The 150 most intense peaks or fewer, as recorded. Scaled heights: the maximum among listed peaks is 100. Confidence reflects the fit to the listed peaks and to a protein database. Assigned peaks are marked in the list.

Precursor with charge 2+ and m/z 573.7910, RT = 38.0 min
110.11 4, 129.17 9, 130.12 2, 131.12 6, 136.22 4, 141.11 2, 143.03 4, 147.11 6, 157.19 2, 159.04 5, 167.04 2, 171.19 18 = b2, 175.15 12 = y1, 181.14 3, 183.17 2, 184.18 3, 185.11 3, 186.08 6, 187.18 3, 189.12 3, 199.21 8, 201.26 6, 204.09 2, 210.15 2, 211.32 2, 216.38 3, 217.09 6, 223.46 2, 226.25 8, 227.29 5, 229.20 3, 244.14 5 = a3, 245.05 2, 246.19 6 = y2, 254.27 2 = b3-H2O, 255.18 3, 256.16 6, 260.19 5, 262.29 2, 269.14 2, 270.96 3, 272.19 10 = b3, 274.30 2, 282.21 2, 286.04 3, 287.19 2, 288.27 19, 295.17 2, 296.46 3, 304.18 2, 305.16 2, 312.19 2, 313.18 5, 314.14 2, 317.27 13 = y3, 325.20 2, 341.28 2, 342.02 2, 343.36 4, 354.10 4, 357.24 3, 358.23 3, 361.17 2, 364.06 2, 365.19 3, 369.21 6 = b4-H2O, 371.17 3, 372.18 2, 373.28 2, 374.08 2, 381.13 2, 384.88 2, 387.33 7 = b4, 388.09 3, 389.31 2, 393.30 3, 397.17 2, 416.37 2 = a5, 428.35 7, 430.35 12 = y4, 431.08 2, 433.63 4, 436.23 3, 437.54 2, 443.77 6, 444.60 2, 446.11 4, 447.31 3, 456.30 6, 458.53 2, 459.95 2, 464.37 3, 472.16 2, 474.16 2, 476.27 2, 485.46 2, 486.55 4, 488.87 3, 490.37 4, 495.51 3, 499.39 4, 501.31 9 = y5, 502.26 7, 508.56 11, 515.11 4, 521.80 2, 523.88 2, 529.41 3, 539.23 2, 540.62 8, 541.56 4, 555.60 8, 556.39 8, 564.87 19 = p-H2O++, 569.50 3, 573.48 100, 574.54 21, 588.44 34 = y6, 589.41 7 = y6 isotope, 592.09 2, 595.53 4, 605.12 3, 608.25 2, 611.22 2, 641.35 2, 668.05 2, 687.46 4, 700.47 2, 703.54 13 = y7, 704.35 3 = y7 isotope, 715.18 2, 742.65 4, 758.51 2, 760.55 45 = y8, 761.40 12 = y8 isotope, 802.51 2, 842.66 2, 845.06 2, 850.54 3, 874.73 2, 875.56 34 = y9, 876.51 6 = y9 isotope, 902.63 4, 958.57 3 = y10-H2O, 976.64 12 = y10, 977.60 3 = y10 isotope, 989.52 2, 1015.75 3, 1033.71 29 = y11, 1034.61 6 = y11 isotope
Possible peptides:
- LGTDGDSALAAR (prob. 99%)
Modifications: none
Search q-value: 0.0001
Source protein: Quinate 5-dehydrogenase (DR_1392, Q9RUJ4)
Protein positions: 11-22
Taxon: Deinococcus radiodurans
Observed mass: 1145.567 Da
Residues the ladder does not order: none

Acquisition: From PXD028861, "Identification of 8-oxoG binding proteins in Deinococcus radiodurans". Taxonomy: Deinococcus radiodurans R1 = ATCC 13939 = DSM 20539. Conditions of this sample: strain: R1 (ATCC 13939); material: whole-cell lysate; genotype: wild type; treatment: 8-oxoG-modified RNA bait; medium: TGY; time: harvested at OD600 0.8; extract: RNA affinity pull-down eluate. Digest: trypsin. MS2 fragmentation method: HCD. The fragment scans are low resolution (about ±0.5 m/z).